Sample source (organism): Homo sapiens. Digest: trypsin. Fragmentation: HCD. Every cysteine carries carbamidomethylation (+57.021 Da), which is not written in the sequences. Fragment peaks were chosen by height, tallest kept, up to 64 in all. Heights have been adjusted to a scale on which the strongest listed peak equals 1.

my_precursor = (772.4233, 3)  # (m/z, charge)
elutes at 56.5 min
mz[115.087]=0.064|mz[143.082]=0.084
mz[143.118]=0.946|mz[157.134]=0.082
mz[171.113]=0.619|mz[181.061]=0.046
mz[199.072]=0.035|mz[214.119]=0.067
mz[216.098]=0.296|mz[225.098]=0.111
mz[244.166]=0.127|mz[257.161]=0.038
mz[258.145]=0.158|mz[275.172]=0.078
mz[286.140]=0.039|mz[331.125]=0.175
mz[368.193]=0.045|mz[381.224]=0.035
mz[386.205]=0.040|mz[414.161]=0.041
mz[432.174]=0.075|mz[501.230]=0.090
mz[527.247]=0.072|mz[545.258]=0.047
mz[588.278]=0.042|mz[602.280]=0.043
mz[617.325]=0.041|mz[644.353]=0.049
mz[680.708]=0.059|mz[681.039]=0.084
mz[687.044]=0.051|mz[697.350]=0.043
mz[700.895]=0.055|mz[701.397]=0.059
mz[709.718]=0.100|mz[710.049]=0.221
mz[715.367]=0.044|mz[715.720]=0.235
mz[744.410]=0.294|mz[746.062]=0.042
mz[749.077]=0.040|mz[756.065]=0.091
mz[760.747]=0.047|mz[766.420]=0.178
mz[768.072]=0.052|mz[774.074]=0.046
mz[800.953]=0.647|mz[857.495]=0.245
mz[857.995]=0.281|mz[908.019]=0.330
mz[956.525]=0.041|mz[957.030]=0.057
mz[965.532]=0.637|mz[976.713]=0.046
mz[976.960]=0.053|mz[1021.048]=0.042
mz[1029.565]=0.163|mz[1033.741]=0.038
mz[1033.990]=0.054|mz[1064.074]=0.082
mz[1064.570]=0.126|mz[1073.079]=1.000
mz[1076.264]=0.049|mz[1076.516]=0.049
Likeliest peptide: AVSQDTIISIQFLSRFQHPK (firm, 99%)
Elemental formula: C105H167N29O30
Calculated monoisotopic mass: 2314.2434 Da
Backbone bonds with an ion: 11 of 19
Source protein: Ferredoxin-fold anticodon-binding domain-containing protein 1 (FDXACB1, Q9BRP7)
Position in protein: 561-580
Residues the ladder does not order: A1-V2, Q11-Q17, P19-K20
Ions assigned: 244.166: y2 | 381.224: y3 | 644.353: y10²⁺ | 700.895: y11²⁺ | 744.410: y12²⁺ | 800.953: y13²⁺ | 857.495: y14²⁺ | 908.019: y15²⁺ | 965.532: y16²⁺ | 1029.565: y17²⁺ | 1073.079: y18²⁺ | 715.720: y18³⁺ | 171.113: b2 | 258.145: b3 | 386.205: b4 | 501.230: b5 | 602.280: b6 | 715.367: b7 | 956.525: y16-H2O²⁺ | 1021.048: y17-NH3²⁺ | 1064.074: y18-H2O²⁺ | 1064.570: y18-NH3²⁺ | 368.193: b4-H2O | 697.350: b7-H2O | 143.118: a2 | 766.420: p-H2O³⁺ | 216.098: SQ internal | 331.125: SQD internal | 432.174: SQDT internal | 701.397: y11²⁺ 13C | 857.995: y14²⁺ 13C | 957.030: y16-H2O²⁺ 13C